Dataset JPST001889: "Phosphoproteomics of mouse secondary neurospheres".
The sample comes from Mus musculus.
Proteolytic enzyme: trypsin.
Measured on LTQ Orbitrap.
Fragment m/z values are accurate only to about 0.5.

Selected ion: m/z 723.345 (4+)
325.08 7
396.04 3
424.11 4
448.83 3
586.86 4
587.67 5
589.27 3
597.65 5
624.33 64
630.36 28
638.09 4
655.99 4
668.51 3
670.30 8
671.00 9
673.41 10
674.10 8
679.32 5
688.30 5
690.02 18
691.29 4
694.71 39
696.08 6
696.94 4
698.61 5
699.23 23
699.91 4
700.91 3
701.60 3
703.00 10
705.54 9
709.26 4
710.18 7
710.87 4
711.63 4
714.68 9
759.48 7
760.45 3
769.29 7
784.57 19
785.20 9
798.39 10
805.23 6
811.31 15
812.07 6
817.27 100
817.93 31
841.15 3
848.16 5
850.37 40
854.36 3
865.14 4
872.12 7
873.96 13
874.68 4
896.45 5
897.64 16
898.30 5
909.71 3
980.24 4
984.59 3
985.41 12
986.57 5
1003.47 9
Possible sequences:
1) EAAAVGSSSKDERS(ph)PQNLSHAVEEALK | 0.80
2) EAAAVGSSSKDERSPQNLS(ph)HAVEEALK | 0.10
3) EAAAVGSSS(ph)KDERSPQNLSHAVEEALK | 0.05
From protein: Symplekin (Sympk, Q80X82) | Protein positions: 1247-1273 | Protein's organism: Mus musculus | Observed mass: 2889.351 Da
Explained peaks, taking the likeliest candidate: y5 = 589.27, y6 = 688.30, y7 = 759.48, y8 = 896.45, y16^3+ = 630.36, y21^3+ = 798.39, y22^3+ = 817.27, y23^3+ = 850.37, y24^3+ = 873.96, b8 = 673.41, b11 = 1003.47, b11-18 = 985.41, b14-98^2+ = 679.32, y6-18 or y12^2+ = 670.30, b23^3+ or y22-18^3+ = 811.31, y25^3+ or b17^2+ = 897.64, precursor-98^4+ = 699.23